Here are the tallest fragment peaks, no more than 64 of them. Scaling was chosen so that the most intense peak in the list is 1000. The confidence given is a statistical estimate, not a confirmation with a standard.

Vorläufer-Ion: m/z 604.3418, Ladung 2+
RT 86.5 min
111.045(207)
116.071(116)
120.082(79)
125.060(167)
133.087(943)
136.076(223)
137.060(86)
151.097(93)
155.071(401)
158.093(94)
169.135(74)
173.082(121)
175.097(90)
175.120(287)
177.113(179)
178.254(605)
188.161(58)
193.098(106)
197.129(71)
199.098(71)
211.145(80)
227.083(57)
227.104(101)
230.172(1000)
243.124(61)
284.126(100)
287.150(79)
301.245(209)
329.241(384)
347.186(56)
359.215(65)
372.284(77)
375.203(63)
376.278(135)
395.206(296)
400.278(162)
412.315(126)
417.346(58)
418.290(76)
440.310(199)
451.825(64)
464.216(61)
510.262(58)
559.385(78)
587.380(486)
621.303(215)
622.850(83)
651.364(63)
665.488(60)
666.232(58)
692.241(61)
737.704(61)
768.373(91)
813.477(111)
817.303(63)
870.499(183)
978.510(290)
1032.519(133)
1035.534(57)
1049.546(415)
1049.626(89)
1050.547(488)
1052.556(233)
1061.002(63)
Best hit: (+229.16)-PLFPEGYR [0.98]
Modifications: a TMT 6/10/11-plex tag on the N-terminus; Elemental formula: C55[13C]4H87N12[15N]O14; Calculated mass: 1206.6600 Da; Precursor error: +7.5 ppm; Intensity explained: 32%; Bonds covered: 5 of 7; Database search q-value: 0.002; Source protein: Polyribonucleotide nucleotidyltransferase (pnp, B8FR00); Position in protein: 102-109; Neutral mass: 1206.669 Da
Peak labels:
111.045(207) [unknown]
116.071(116) [unknown]
120.082(79) [imm F]
125.060(167) [unknown]
133.087(943) [unknown]
136.076(223) [imm Y]
137.060(86) [unknown]
151.097(93) [unknown]
155.071(401) [unknown]
158.093(94) [y1-17]
169.135(74) [unknown]
173.082(121) [unknown]
175.097(90) [unknown]
175.120(287) [y1]
177.113(179) [unknown]
178.254(605) [unknown]
188.161(58) [unknown]
193.098(106) [unknown]
197.129(71) [unknown]
199.098(71) [unknown]
211.145(80) [unknown]
227.083(57) [unknown]
227.104(101) [unknown]
230.172(1000) [whole tag]
243.124(61) [unknown]
284.126(100) [int(PEG)]
287.150(79) [unknown]
301.245(209) [unknown]
329.241(384) [unknown]
347.186(56) [unknown]
359.215(65) [unknown]
372.284(77) [unknown]
375.203(63) [unknown]
376.278(135) [unknown]
395.206(296) [y3]
400.278(162) [unknown]
412.315(126) [a2]
417.346(58) [unknown]
418.290(76) [unknown]
440.310(199) [b2]
451.825(64) [unknown]
464.216(61) [unknown]
510.262(58) [unknown]
559.385(78) [a3]
587.380(486) [b3]
621.303(215) [y5]
622.850(83) [unknown]
651.364(63) [unknown]
665.488(60) [unknown]
666.232(58) [unknown]
692.241(61) [unknown]
737.704(61) [unknown]
768.373(91) [y6]
813.477(111) [b5]
817.303(63) [unknown]
870.499(183) [b6]
978.510(290) [unknown]
1032.519(133) [unknown]
1035.534(57) [unknown]
1049.546(415) [unknown]
1049.626(89) [unknown]
1050.547(488) [unknown]
1052.556(233) [unknown]
1061.002(63) [unknown]

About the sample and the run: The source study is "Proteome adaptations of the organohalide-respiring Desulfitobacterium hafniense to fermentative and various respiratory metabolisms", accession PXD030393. Species: Desulfitobacterium hafniense DCB-2. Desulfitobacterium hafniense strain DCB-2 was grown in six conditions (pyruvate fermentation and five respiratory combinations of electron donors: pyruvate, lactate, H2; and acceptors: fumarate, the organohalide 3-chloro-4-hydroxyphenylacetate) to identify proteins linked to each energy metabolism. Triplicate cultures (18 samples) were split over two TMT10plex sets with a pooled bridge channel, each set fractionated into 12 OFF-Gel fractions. Experimental condition: strain: DCB-2; material: cells; extract: OFF-Gel peptide fraction; fraction: 08. Enzyme used for proteolysis: trypsin. Fragmentation: HCD; instrument: Orbitrap Fusion Lumos.